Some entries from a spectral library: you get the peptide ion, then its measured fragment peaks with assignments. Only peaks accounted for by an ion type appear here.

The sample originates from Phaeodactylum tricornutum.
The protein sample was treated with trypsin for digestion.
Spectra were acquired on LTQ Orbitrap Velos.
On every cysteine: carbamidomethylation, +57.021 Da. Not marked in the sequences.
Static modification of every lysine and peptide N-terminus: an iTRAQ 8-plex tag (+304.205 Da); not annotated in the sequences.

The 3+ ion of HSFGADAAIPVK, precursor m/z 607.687
169.133   15 "internal PV-CO"
197.128   6 "internal PV"
305.209   13 "intact tag"
324.221   36 "y(3)++"
367.198   7 "b(4)++"
402.717   7 "b(5)++"
442.269   11 "b(1)+"
451.222   6 "b(6)-H2O++"
451.314   49 "y(1)+"
460.231   93 "b(6)++"
495.749   92 "b(7)++"
529.298   5 "b(2)+"
531.267   32 "b(8)++"
550.384   16 "y(2)+"
647.436   100 "y(3)+"
804.431   3 "b(5)+"
919.450   9 "b(6)+"
990.489   15 "b(7)+"
1033.535   6 "a(8)+"
1061.527   41 "b(8)+"
1174.611   8 "b(9)+"
Conf.: very high, 99%

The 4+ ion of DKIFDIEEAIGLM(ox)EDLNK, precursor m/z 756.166
259.092   3 "internal EE"
277.085   9 "internal M(ox)E"
318.147   7 "internal GLM(ox)"
392.111   12 "internal M(ox)ED"
420.235   3 "b(1)+"
447.190   3 "internal GLM(ox)E"
451.315   30 "y(1)+"
483.312   5 "b(3)++"
505.193   4 "internal LM(ox)ED"
535.277   11 "y(6)++"
565.357   49 "y(2)+"
614.356   15 "b(5)++"
670.902   9 "b(6)++"
678.442   16 "y(3)+"
735.422   19 "b(7)++"
740.171   13 "prec-CH4SO++++"
740.416   17 "prec-CH4SO++++ isotope"
793.468   20 "y(4)+"
799.944   41 "b(8)++"
826.457   3 "b(9)-H2O++"
835.463   100 "b(9)++"
892.005   38 "b(10)++"
920.515   78 "b(11)++"
922.511   22 "y(5)+"
968.052   3 "b(12)-H2O++"
977.056   17 "b(12)++"
1069.546   8 "y(6)+"
1115.091   3 "b(14)++"
1172.610   11 "b(15)++"
1239.650   4 "y(8)+"
Conf.: very high, 99%

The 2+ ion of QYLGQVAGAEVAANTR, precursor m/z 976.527
112.087   7 "immonium R-NH3"
136.076   7 "immonium Y"
175.119   34 "y(1)+"
186.087   6 "internal GQ"
259.139   7 "y(2)-NH3+"
276.167   8 "y(2)+"
299.172   10 "internal LGQ"
329.145   7 "internal AGAE"
373.184   11 "y(3)-NH3+"
390.206   5 "y(3)+"
405.274   15 "a(1)+"
433.268   100 "b(1)+"
461.246   9 "y(4)+"
532.283   11 "y(5)+"
568.337   24 "a(2)+"
596.332   35 "b(2)+"
631.352   20 "y(6)+"
681.424   5 "a(3)+"
709.417   11 "b(3)+"
760.393   7 "y(7)+"
766.437   9 "b(4)+"
831.434   5 "y(8)+"
888.455   21 "y(9)+"
894.497   21 "b(5)+"
959.486   28 "y(10)+"
993.573   5 "b(6)+"
1058.559   15 "y(11)+"
1186.616   9 "y(12)+"
1243.639   42 "y(13)+"
1356.723   23 "y(14)+"
1519.786   32 "y(15)+"
Conf.: very high, 99%

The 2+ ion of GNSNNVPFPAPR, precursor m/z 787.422
112.087   13 "immonium R-NH3"
175.119   59 "y(1)+"
217.133   11 "internal PF-CO"
245.128   26 "internal PF"
255.145   100 "y(2)-NH3+"
272.173   28 "y(2)+"
305.212   15 "intact tag"
342.180   11 "internal PFP"
362.231   35 "b(1)+"
413.217   21 "internal PFPA"
423.235   41 "y(4)-NH3+"
440.261   43 "y(4)+"
476.272   25 "b(2)+"
587.334   10 "y(5)+"
667.357   26 "y(6)-NH3+"
677.348   16 "b(4)+"
684.383   87 "y(6)+"
774.364   11 "b(5)-NH3+"
783.450   19 "y(7)+"
791.392   78 "b(5)+"
862.465   18 "a(6)+"
890.458   43 "b(6)+"
897.494   11 "y(8)+"
1011.543   13 "y(9)+"
1098.559   21 "y(10)+"
1212.616   19 "y(11)+"
Conf.: very high, 99%